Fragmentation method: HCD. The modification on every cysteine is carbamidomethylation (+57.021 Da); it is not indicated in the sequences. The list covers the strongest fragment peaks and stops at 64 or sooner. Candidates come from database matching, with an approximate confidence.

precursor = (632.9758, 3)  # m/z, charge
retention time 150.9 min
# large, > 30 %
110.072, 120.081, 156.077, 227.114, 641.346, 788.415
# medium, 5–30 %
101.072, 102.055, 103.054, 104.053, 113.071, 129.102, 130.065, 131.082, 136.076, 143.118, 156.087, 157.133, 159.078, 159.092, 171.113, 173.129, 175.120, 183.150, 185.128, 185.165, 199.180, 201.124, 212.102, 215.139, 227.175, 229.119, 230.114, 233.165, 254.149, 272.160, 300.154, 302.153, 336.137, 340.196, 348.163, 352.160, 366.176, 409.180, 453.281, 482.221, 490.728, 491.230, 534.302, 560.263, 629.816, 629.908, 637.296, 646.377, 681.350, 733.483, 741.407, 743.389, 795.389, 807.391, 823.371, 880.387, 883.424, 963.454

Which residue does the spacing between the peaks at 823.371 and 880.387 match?
That is a gap of 57.016, so it matches glycine (G) (residue mass 57.021).

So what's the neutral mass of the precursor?
From (m/z − 1.00728) × 3 we get 1895.906 Da.

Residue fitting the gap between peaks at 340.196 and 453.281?
Observed 113.085, residue mass 113.084, matched to leucine or isoleucine (L/I).

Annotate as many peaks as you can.
156.077 (y1 +H), 227.114 (y2 +A), 340.196 (y3 +I), 453.281 (y4 +L), 641.346 (y6 +GM), 788.415 (y7 +F), 229.119 (b2 +LN[Deamidated]), 366.176 (b3 +H), 637.296 (b6 +VGD), 823.371 (b7 +W), 880.387 (b8 +G), 491.230 (b9^2 +T), 883.424 (y16-H2O^2), 348.163 (b3-H2O), 482.221 (b9-H2O^2), 201.124 (a2), 131.082 (internal-GT-CO), 157.133 (internal-IA-CO), 159.078 (internal-GT), 185.128 (internal-IA), 199.180 (internal-LI-CO), 212.102 (internal-TQ-H2O), 227.175 (internal-LI), 230.114 (internal-TQ), 302.153 (internal-GML), 336.137 (internal-FGM), 352.160 (internal-N[Deamidated]HV), 101.072 (imm(Q)), 104.053 (imm(M)), 110.072 (imm(H)), 120.081 (imm(F)), 159.092 (imm(W))

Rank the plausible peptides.
LN[Deamidated]HVGDWGTQFGMLIAH, very strong

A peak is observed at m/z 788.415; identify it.
m/z 788.415, ion y7, the last 7 residues (FGMLIAH), charge 1+.

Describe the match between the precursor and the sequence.
From the calculated m/z, 632.9736, an error of +3.5 ppm follows.

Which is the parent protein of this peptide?
Arginine--tRNA ligase, cytoplasmic (RARS1, P54136), residues 235 to 251.

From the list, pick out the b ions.
b2, b3, b6, b7, b8 and b9.